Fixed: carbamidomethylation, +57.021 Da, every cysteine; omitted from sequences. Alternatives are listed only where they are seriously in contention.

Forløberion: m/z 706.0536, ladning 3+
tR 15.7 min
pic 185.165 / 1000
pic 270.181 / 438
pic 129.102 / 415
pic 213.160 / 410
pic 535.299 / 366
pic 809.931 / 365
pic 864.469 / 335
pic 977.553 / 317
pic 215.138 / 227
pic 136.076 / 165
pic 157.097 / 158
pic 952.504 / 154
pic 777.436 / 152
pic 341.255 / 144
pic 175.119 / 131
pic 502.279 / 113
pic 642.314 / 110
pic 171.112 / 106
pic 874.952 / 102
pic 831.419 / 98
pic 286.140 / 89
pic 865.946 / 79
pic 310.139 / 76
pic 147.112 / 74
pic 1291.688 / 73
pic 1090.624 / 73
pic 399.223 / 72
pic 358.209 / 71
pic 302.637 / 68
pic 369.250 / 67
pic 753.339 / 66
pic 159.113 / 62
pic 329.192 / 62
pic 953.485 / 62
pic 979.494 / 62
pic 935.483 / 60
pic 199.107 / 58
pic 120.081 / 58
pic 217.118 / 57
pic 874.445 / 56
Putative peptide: VIGVEPTESNILSGGKPGPHK
Assignment confidence: 0.99
Explained intensity: 76%
Cleavages seen: 9 of 20
Order taken from the database: V1-I2, P6-I11, G14-K16, P17-H20
Peak annotations: {"147.112": "y1", "535.299": "y5", "777.436": "y8", "864.469": "y9", "977.553": "y10", "809.931": "y16²⁺", "874.445": "y17²⁺", "952.504": "y19²⁺", "213.160": "b2", "270.181": "b3", "369.250": "b4", "129.102": "y1-H2O", "865.946": "y17-NH3²⁺", "185.165": "a2", "341.255": "a4", "157.097": "GV internal", "171.112": "IG internal", "199.107": "PT internal", "286.140": "GVE internal", "399.223": "IGVE internal", "642.314": "PTESNI internal", "874.952": "y17²⁺ isotope"}

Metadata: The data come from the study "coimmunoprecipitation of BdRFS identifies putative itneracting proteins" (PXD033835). Sample species: Brachypodium distachyon. Recorded for this sample: material: leaf; health: healthy; extract: co-immunoprecipitation eluate, in-gel trypsin digest. Digestion of the proteins employed trypsin. Run on Q Exactive HF, fragmented with HCD.